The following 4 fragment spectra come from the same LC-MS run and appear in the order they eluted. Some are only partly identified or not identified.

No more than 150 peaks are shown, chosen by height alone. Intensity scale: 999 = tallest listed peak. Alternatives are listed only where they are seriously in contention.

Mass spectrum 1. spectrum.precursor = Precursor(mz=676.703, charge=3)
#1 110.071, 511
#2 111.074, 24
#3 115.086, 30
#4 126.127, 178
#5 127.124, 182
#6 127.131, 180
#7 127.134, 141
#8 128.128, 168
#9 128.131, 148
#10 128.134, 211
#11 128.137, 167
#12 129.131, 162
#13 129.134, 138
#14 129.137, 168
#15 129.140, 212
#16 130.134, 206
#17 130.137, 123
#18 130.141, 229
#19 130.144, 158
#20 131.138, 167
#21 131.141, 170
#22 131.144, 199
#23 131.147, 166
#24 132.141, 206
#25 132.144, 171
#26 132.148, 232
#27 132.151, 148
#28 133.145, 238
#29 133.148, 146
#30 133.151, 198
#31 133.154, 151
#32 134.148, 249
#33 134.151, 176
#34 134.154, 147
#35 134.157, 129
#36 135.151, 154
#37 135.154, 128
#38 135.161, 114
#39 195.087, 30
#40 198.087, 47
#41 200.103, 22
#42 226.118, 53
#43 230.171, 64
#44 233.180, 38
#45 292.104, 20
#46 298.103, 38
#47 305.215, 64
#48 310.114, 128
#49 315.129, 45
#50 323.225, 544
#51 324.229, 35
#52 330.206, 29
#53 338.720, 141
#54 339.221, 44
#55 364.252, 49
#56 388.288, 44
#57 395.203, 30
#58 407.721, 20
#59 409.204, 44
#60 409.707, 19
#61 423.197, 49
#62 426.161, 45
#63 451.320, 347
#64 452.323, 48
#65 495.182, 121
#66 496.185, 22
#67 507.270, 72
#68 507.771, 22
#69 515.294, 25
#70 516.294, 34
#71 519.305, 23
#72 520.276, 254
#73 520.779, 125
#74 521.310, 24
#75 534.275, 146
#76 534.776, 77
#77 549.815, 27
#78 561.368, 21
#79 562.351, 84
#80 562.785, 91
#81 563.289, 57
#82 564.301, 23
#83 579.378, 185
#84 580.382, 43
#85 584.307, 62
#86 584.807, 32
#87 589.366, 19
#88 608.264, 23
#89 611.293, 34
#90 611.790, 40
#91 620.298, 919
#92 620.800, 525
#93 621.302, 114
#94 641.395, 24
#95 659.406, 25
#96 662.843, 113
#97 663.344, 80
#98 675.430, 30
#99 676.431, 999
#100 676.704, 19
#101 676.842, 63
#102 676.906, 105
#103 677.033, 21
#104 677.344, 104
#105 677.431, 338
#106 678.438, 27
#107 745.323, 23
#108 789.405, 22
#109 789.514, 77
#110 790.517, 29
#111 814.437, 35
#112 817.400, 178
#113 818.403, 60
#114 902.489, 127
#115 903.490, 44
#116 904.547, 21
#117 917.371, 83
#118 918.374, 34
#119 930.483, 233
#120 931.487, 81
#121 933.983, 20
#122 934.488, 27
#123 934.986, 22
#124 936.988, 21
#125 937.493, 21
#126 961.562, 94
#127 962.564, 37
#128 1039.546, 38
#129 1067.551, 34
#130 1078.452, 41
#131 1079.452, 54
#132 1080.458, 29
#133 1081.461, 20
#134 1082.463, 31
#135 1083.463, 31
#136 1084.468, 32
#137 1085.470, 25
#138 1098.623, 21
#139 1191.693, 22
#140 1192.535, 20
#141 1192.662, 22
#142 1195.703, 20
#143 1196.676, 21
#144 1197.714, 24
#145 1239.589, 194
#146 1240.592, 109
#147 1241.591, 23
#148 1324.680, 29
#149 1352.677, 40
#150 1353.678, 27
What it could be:
1) [TMTpro]-Q[Ammonia-loss]DAQSLHGDIPQK[TMTpro] | 40%
2) [TMTpro]-QDAQ[Ammonia-loss]SLHGDIPQK[TMTpro] | 30%
Labelled peaks, assuming the first: y_1+ = 451.32, y_2+ = 579.38, y_3++ = 338.72, y_4+ = 789.51, y_5+ = 904.55, y_6+ = 961.56, y_7+ = 1098.62, y_7++ = 549.82, b_5+ = 817.40, b_6+ = 930.48, b_7+ = 1067.55, b_7++ = 534.28, b_8++ = 562.79, b_9+ = 1239.59, b_9++ = 620.30, b_10+ = 1352.68, y_2-H2O+ = 561.37, y_2-NH3+ = 562.35, y_3-NH3+ = 659.41, y_3-NH3++ = 330.21, b_9-H2O++ = 611.29, b_9-NH3++ = 611.79, a_5+ = 789.41, a_6+ = 902.49, a_7+ = 1039.55, a_10+ = 1324.68, precursor+++ = 676.70, HG internal = 195.09, AQ internal = 200.10, PQ internal = 226.12, HGD internal = 310.11, DAQ internal = 315.13, SLHG internal = 395.20, LHGD internal = 423.20, H immonium = 110.07, tag ion = 305.22, reporter = 126.13, reporter = 127.12, reporter = 127.13, reporter = 127.13, reporter = 128.13, reporter = 128.13, reporter = 128.13, reporter = 128.14, reporter = 129.13, reporter = 129.13, reporter = 129.14, reporter = 129.14, reporter = 130.13, reporter = 130.14, reporter = 130.14, reporter = 130.14, reporter = 131.14, reporter = 131.14, reporter = 131.14, reporter = 131.15, reporter = 132.14, reporter = 132.14, reporter = 132.15, reporter = 132.15, reporter = 133.15, reporter = 133.15, reporter = 133.15, reporter = 133.15, reporter = 134.15, reporter = 134.15, reporter = 134.15, reporter = 134.16, reporter = 135.15, reporter = 135.15, reporter = 135.16, H immonium 13C = 111.07, y_3++ 13C = 339.22, y_1+ 13C = 452.32, b_7++ 13C = 534.78, b_8++ 13C = 563.29, y_2+ 13C = 580.38, b_9++ 13C = 620.80, b_9++ 13C2 = 621.30, precursor+++ 13C = 677.03, y_4+ 13C = 790.52, b_5+ 13C = 818.40, a_6+ 13C = 903.49, b_6+ 13C = 931.49, y_6+ 13C = 962.56, b_9+ 13C = 1240.59, b_9+ 13C2 = 1241.59, b_10+ 13C = 1353.68

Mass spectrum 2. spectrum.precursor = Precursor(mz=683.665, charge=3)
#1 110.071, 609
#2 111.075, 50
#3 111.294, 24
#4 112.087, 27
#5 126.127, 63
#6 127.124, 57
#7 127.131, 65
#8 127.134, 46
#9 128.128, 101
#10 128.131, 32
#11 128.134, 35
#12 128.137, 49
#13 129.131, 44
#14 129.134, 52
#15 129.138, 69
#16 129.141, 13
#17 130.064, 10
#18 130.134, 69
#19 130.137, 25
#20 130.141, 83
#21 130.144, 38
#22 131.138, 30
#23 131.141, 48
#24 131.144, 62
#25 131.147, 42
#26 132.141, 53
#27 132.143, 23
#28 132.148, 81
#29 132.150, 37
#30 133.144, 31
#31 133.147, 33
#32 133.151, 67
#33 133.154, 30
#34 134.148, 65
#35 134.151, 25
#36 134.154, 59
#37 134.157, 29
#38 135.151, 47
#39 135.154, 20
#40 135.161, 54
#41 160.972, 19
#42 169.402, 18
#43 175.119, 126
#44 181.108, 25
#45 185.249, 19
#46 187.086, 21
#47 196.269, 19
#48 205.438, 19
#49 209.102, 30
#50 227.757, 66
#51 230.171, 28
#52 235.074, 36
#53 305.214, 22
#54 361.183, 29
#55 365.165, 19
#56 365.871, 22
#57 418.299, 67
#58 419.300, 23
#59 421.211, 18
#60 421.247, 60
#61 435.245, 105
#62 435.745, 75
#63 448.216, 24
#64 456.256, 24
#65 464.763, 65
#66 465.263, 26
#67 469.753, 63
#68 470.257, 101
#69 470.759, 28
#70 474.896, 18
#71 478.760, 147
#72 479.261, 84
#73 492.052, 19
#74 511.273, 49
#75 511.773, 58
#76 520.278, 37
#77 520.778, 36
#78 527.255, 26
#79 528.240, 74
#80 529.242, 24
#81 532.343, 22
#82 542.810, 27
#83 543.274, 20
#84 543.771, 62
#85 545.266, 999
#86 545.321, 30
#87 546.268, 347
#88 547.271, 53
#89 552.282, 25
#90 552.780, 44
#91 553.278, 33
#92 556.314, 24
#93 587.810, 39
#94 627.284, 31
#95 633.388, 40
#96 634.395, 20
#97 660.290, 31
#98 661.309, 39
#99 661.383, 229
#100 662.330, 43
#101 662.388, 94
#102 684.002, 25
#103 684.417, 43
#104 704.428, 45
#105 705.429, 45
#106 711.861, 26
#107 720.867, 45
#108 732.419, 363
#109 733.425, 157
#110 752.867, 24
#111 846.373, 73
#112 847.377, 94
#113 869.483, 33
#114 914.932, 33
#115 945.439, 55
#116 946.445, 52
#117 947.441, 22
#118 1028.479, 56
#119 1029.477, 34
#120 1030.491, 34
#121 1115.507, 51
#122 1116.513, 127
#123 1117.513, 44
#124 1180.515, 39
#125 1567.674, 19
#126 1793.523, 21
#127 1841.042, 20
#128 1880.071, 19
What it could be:
1) [TMTpro]-LGGEAHSM[Oxidation]VWDPSGER at M+1 | 99%
Elemental formula: C81[13C]7H135N23[15N]2O29S
Matched intensity: 84%
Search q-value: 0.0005
Labelled peaks: y_1+ = 175.12, y_3+ = 361.18, y_4+ = 448.22, y_5+ = 545.27, y_6+ = 660.29, y_7+ = 846.37, y_8+ = 945.44, b_1+ = 418.30, b_3+ = 532.34, b_4+ = 661.38, b_5+ = 732.42, b_6+ = 869.48, b_6++ = 435.25, b_7++ = 478.76, b_8++ = 552.28, y_5-H2O+ = 527.26, y_5-NH3+ = 528.24, y_9-CH4SO+ = 1028.48, y_10-CH4SO+ = 1115.51, b_7-H2O++ = 469.75, b_8-H2O++ = 543.27, a_4+ = 633.39, a_5+ = 704.43, AH-CO internal = 181.11, AH internal = 209.10, SM[Oxidation] internal = 235.07, H immonium = 110.07, R-NH3 immonium = 112.09, tag ion = 305.21, reporter = 126.13, reporter = 127.12, reporter = 127.13, reporter = 127.13, reporter = 128.13, reporter = 128.13, reporter = 128.13, reporter = 128.14, reporter = 129.13, reporter = 129.13, reporter = 129.14, reporter = 129.14, reporter = 130.13, reporter = 130.14, reporter = 130.14, reporter = 130.14, reporter = 131.14, reporter = 131.14, reporter = 131.14, reporter = 131.15, reporter = 132.14, reporter = 132.14, reporter = 132.15, reporter = 132.15, reporter = 133.14, reporter = 133.15, reporter = 133.15, reporter = 133.15, reporter = 134.15, reporter = 134.15, reporter = 134.15, reporter = 134.16, reporter = 135.15, reporter = 135.15, reporter = 135.16, H immonium 13C = 111.08, b_1+ 13C = 419.30, b_6++ 13C = 435.75, b_7-H2O++ 13C = 470.26, b_7-H2O++ 13C2 = 470.76, b_7++ 13C = 479.26, y_5-NH3+ 13C = 529.24, b_8-H2O++ 13C = 543.77, y_5+ 13C = 546.27, y_5+ 13C2 = 547.27, b_8++ 13C = 552.78, b_8++ 13C2 = 553.28, a_4+ 13C = 634.40, b_4+ 13C = 662.39, a_5+ 13C = 705.43, b_5+ 13C = 733.43, y_7+ 13C = 847.38, y_8+ 13C = 946.45, y_8+ 13C2 = 947.44, y_9-CH4SO+ 13C = 1029.48, y_10-CH4SO+ 13C = 1116.51, y_10-CH4SO+ 13C2 = 1117.51

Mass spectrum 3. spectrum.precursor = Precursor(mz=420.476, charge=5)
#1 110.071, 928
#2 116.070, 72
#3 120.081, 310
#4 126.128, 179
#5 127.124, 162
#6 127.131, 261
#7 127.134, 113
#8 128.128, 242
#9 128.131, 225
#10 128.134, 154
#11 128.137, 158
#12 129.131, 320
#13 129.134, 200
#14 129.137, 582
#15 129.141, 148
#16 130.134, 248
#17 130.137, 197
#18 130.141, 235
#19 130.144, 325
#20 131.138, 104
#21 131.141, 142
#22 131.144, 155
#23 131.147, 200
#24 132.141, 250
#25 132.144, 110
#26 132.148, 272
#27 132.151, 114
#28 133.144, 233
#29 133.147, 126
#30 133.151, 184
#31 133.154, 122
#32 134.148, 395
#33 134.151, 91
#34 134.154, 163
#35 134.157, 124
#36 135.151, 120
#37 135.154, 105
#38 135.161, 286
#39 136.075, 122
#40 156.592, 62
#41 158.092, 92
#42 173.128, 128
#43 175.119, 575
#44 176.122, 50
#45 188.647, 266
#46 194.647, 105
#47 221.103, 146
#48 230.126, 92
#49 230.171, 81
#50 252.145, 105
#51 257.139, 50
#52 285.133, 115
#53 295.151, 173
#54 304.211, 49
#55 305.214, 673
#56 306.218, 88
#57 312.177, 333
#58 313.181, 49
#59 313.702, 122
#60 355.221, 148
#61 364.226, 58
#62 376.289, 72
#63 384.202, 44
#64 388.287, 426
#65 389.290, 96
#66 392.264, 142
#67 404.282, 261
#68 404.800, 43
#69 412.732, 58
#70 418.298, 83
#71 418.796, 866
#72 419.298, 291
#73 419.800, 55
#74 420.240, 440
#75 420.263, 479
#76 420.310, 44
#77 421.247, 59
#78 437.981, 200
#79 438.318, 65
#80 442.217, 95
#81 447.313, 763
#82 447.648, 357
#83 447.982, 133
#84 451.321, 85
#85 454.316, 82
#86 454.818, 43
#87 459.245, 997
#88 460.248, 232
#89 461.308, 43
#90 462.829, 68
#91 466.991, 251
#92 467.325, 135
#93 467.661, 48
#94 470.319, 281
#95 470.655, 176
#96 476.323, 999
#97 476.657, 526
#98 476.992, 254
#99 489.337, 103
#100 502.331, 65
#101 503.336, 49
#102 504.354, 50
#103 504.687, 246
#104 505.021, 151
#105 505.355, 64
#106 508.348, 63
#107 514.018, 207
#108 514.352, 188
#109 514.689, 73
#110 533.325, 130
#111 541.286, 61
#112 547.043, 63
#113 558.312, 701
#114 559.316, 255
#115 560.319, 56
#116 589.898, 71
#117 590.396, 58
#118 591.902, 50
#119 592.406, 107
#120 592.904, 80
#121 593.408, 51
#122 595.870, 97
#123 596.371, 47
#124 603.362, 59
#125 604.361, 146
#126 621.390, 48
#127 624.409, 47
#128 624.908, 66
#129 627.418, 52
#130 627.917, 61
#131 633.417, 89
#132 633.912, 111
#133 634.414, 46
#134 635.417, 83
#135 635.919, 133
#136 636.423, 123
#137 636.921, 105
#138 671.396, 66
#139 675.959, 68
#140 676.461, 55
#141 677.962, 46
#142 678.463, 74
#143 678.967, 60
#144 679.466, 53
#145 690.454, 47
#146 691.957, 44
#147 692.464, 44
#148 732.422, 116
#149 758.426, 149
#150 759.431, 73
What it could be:
1) [TMTpro]-VK[TMTpro]AK[TMTpro]SIVFHR at M+1 | 99%
Elemental formula: C79[13C]21H168N20[15N]6O21
Matched intensity: 71%
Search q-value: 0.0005
Labelled peaks: y_1+ = 175.12, y_2+ = 312.18, y_2++ = 156.59, y_3+ = 459.25, y_3++ = 230.13, y_4+ = 558.31, y_5+ = 671.40, y_6+ = 758.43, y_7++ = 595.87, b_1+ = 404.28, b_2++ = 418.80, b_3++ = 454.32, b_4+++ = 447.31, b_5+++ = 476.32, b_6+++ = 514.02, b_7+++ = 547.04, y_1-NH3+ = 158.09, y_2-NH3+ = 295.15, y_3-NH3+ = 442.22, y_4-NH3+ = 541.29, a_1+ = 376.29, FH-CO internal = 257.14, FH internal = 285.13, VFH internal = 384.20, H immonium = 110.07, F immonium = 120.08, tag ion = 305.21, reporter = 126.13, reporter = 127.12, reporter = 127.13, reporter = 127.13, reporter = 128.13, reporter = 128.13, reporter = 128.13, reporter = 128.14, reporter = 129.13, reporter = 129.13, reporter = 129.14, reporter = 129.14, reporter = 130.13, reporter = 130.14, reporter = 130.14, reporter = 130.14, reporter = 131.14, reporter = 131.14, reporter = 131.14, reporter = 131.15, reporter = 132.14, reporter = 132.14, reporter = 132.15, reporter = 132.15, reporter = 133.14, reporter = 133.15, reporter = 133.15, reporter = 133.15, reporter = 134.15, reporter = 134.15, reporter = 134.15, reporter = 134.16, reporter = 135.15, reporter = 135.15, reporter = 135.16, y_1+ 13C = 176.12, tag ion 13C = 306.22, y_2+ 13C = 313.18, b_2++ 13C = 419.30, b_2++ 13C2 = 419.80, b_4+++ 13C = 447.65, b_4+++ 13C2 = 447.98, b_3++ 13C = 454.82, y_3+ 13C = 460.25, b_5+++ 13C = 476.66, b_5+++ 13C2 = 476.99, b_6+++ 13C = 514.35, b_6+++ 13C2 = 514.69, y_4+ 13C = 559.32, y_4+ 13C2 = 560.32, y_7++ 13C = 596.37, y_6+ 13C = 759.43

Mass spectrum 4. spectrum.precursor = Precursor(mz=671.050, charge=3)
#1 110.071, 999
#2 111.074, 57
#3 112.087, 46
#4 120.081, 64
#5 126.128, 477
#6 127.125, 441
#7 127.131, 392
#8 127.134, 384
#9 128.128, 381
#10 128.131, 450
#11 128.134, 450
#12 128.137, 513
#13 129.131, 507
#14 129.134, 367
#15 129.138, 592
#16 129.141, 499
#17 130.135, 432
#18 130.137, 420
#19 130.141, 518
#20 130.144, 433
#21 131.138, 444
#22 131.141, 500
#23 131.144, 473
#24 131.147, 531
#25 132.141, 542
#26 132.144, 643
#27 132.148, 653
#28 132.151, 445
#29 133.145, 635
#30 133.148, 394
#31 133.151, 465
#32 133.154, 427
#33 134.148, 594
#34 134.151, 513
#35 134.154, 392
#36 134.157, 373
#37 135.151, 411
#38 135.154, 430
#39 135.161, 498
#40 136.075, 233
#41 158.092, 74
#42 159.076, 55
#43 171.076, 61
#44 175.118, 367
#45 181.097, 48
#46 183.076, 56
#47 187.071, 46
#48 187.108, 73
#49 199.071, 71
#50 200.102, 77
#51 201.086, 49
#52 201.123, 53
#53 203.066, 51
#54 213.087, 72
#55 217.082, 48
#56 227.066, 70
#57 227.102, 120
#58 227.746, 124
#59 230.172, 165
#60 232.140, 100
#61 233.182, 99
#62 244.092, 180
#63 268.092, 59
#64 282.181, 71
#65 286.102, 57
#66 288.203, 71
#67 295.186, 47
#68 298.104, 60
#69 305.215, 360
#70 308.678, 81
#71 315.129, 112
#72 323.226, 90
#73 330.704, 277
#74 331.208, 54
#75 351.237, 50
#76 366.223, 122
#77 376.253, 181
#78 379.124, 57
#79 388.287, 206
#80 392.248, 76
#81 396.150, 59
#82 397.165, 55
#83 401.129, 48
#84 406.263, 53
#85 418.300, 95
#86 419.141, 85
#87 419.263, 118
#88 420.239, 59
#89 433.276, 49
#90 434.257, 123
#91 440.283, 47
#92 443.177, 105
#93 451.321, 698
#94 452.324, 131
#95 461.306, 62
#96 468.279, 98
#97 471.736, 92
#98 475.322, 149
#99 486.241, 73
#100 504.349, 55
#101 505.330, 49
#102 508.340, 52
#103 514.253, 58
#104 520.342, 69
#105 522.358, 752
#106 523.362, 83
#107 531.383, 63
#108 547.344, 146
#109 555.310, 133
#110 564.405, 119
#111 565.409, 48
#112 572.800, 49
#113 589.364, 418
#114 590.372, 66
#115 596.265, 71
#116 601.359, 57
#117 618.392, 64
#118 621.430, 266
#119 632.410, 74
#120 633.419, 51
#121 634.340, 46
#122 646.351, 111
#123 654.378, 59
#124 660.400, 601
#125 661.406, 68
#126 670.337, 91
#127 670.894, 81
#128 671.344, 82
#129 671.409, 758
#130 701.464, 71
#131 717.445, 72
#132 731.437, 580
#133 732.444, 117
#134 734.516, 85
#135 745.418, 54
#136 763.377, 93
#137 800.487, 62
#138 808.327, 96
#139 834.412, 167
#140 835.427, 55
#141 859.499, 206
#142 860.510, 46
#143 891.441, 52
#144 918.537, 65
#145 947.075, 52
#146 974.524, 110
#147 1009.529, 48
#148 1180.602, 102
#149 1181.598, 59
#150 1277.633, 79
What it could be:
1) [TMTpro]-AVNAAQDSTDLVAK[TMTpro] | 99%
Elemental formula: C74[13C]14H149N19[15N]4O29
Matched intensity: 71%
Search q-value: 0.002
Termini: one end was not made by the enzyme
Labelled peaks: y_1+ = 451.32, y_2+ = 522.36, y_3+ = 621.43, y_4+ = 734.52, b_1+ = 376.25, b_2+ = 475.32, b_3+ = 589.36, b_4+ = 660.40, b_5+ = 731.44, b_6+ = 859.50, b_7+ = 974.52, b_10+ = 1277.63, y_2-H2O+ = 504.35, y_2-NH3+ = 505.33, a_4+ = 632.41, AQD internal = 315.13, DSTD internal = 419.14, tag ion = 305.22, reporter = 126.13, reporter = 127.13, reporter = 127.13, reporter = 127.13, reporter = 128.13, reporter = 128.13, reporter = 128.13, reporter = 128.14, reporter = 129.13, reporter = 129.13, reporter = 129.14, reporter = 129.14, reporter = 130.14, reporter = 130.14, reporter = 130.14, reporter = 130.14, reporter = 131.14, reporter = 131.14, reporter = 131.14, reporter = 131.15, reporter = 132.14, reporter = 132.14, reporter = 132.15, reporter = 132.15, reporter = 133.15, reporter = 133.15, reporter = 133.15, reporter = 133.15, reporter = 134.15, reporter = 134.15, reporter = 134.15, reporter = 134.16, reporter = 135.15, reporter = 135.15, reporter = 135.16, y_1+ 13C = 452.32, y_2+ 13C = 523.36, b_3+ 13C = 590.37, a_4+ 13C = 633.42, b_4+ 13C = 661.41, b_5+ 13C = 732.44, b_6+ 13C = 860.51

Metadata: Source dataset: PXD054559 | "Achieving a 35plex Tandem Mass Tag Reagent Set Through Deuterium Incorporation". The sample was obtained from Homo sapiens. The sample: material: cells. The protease here was trypsin. The peptide ions were fragmented by HCD.